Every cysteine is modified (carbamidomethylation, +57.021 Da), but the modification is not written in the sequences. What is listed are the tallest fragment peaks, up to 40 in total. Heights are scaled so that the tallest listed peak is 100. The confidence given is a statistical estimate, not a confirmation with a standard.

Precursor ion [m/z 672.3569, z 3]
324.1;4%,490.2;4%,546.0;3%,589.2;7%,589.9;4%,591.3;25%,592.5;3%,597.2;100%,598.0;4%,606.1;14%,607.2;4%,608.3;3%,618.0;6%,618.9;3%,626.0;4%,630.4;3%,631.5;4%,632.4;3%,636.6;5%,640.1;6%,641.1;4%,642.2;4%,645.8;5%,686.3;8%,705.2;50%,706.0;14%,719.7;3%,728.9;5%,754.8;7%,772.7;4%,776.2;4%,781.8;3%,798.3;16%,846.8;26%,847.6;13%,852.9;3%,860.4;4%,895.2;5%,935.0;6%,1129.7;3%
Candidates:
  [-17.0265]-QDPPSVVVTSHQAPGEKKK: 90%
Elemental formula: C88H143N25O29; Monoisotopic mass: 2014.0484 Da; Intensity explained: 60%; Bond coverage: 6 of 18; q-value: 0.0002; Protein match: Zinc-alpha-2-glycoprotein (AZGP1, P25311); Residues the ladder does not order: Q1-D2, P4-V6, T9-A13, P14-K18
Fragment ions: 324.1 is b3, 591.3 is y17-H2O^3 or y17-NH3^3, 597.2 is y17^3, 606.1 is y11^2, 686.3 is y6, 705.2 is y13^2, 846.8 is y16^2, 935.0 is b18^2

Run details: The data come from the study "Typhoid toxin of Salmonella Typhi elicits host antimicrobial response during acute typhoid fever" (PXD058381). This one is from Homo sapiens. Conditions of this sample: material: blood plasma, immunodepleted of 14 abundant proteins. Protease: trypsin. Instrument = LTQ Orbitrap Elite; fragmentation = CID. Fragment masses are of low resolution, good to about 0.5 m/z.